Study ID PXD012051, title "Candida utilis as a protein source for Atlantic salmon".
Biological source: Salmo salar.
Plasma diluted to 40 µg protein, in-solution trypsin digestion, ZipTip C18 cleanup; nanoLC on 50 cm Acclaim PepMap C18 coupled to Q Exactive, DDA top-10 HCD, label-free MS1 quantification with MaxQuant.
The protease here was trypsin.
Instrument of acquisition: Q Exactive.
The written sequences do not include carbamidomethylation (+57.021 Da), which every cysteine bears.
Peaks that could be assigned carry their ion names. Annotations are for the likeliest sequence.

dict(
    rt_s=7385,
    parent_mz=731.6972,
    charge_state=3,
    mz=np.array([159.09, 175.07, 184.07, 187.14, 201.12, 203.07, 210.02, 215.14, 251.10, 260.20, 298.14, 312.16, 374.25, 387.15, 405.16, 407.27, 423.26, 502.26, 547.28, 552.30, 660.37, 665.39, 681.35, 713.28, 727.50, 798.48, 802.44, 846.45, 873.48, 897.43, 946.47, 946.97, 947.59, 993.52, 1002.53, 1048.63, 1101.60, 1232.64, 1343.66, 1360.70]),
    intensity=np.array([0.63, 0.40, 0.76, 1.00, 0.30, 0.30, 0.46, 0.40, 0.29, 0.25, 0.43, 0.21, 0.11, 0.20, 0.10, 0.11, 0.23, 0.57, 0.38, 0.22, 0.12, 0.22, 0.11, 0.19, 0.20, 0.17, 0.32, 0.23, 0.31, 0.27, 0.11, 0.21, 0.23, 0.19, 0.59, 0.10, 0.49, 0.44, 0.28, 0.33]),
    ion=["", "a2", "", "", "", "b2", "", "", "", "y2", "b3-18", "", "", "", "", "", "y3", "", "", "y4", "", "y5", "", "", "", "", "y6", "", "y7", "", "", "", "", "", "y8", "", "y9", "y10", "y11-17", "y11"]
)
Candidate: DSLSTDTLQMVEAHIEYLK
Confidence in the match: almost certain
Also possible: none in contention
Modifications: none | Calculated mass: 2192.0671 Da | Mass error: +1.2 ppm | Explained intensity: 39% | Backbone bonds with an ion: 11 of 18 | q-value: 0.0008 | Taxon: Salmo salar | Neutral mass: 2192.070 Da | Stretches of unproven order: D1-S2, L3-L8, L18-K19